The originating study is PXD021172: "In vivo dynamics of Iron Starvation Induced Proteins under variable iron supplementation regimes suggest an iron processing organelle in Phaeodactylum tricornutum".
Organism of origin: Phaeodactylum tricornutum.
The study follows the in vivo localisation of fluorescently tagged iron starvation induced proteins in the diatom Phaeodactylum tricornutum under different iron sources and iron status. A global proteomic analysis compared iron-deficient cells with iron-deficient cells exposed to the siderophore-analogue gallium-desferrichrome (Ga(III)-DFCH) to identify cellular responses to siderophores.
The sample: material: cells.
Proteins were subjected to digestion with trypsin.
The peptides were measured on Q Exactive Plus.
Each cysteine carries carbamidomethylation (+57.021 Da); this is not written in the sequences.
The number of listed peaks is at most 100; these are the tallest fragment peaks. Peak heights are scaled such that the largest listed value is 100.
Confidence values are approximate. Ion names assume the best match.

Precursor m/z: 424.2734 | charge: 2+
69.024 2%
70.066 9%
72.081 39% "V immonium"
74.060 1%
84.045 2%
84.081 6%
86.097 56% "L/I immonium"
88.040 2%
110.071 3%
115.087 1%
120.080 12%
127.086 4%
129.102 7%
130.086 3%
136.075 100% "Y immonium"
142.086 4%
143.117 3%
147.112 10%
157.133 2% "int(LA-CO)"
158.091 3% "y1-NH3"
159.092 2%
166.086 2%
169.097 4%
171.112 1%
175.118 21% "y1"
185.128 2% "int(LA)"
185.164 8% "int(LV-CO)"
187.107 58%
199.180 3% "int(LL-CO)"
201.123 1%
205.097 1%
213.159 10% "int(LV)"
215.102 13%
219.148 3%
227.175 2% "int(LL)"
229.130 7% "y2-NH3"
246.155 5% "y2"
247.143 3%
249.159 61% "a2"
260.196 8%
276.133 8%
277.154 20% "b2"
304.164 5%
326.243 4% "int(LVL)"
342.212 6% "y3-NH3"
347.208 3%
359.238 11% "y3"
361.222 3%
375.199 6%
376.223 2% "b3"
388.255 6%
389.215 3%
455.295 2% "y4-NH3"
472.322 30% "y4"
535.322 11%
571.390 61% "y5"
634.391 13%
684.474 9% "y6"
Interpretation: YLVLLAR, almost certain, 99%
PTMs: none
Formula: C41H70N10O9
Calculated monoisotopic mass: 846.5327 Da
Matched intensity: 68%
Backbone bonds with an ion: 6 of 6
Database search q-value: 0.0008